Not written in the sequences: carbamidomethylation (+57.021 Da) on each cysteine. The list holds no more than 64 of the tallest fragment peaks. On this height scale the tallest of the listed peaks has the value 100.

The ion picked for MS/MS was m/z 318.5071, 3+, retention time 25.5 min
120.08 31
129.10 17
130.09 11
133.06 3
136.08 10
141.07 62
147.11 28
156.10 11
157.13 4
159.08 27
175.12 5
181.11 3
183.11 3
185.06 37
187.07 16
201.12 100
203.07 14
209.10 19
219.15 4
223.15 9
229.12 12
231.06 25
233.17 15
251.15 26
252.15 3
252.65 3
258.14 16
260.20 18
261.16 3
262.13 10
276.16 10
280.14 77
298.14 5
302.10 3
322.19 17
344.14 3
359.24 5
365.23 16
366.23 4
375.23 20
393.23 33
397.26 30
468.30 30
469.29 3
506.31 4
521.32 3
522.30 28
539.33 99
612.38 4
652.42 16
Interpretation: ADDIAAHLK
Confidence: very strong, 99%
Other contenders: n/a
Chemical formula: C41H68N12O14
Cleavages seen: 7 of 8
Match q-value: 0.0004
Source protein: CcoO, cytochrome c oxidase, cbb3-type, subunit II (ccoO, Q57EZ8)
Labelled peaks: 129.10 (y1-H2O), 130.09 (y1-NH3), 147.11 (y1), 159.08 (a2), 187.07 (b2), 260.20 (y2), 280.14 (internal AAH), 302.10 (b3), 322.19 (internal AHL), 344.14 (internal DDI), 375.23 (y7-H2O++), 393.23 (internal IAAH), 397.26 (y3), 468.30 (y4), 522.30 (y5-NH3), 539.33 (y5), 652.42 (y6)

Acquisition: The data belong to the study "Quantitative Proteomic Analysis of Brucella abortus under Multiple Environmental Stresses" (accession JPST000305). Sample origin: Brucella abortus. The sample: strain: 104-M; material: cells. The digest was prepared with trypsin. Instrument: Q Exactive.